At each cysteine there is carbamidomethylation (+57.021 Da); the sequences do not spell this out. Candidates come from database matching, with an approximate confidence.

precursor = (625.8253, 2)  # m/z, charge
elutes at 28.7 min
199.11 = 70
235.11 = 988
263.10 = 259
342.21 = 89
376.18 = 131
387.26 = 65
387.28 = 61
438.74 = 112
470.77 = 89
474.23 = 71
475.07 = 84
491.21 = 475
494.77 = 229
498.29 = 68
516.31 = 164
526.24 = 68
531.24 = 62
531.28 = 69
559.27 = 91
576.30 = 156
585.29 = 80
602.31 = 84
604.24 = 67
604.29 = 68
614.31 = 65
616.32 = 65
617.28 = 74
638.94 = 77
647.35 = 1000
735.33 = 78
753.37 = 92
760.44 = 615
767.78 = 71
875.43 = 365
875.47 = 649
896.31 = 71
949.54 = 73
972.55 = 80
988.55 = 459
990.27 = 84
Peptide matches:
  DFLDLMEVLR, 99%
Mods: none; Molecular formula: C56H91N13O17S; Calculated monoisotopic mass: 1249.6377 Da; Explained intensity: 70%; Backbone bonds with an ion: 6 of 9; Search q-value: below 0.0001; Source protein: Centromere DNA-binding protein complex CBF3 subunit A (CBF2, P32504); Protein positions: 456-465; Measured neutral mass: 1249.636 Da
Peak labels: a2+ = 235.11, b2+ = 263.10, b3+ = 376.18, y3+ = 387.28, b4+ = 491.21, y8++ = 494.77, y4+ = 516.31, a5+ = 576.30, b5+ = 604.29, y5+ = 647.35, b6+ = 735.33, y6+ = 760.44, y7+ = 875.47, y8+ = 988.55

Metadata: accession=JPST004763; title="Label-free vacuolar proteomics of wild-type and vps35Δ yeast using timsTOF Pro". Material from Saccharomyces cerevisiae was analysed. Isolated vacuoles digested with the iST kit; label-free DDA-PASEF on a timsTOF Pro; searched against UniProt yeast with PEAKS Studio X at 1% FDR. Recorded for this sample: strain: BY4741; material: isolated vacuoles; genotype: vps35 deletion; time: stationary phase. Protease used: trypsin. Spectra were acquired on timsTOF Pro.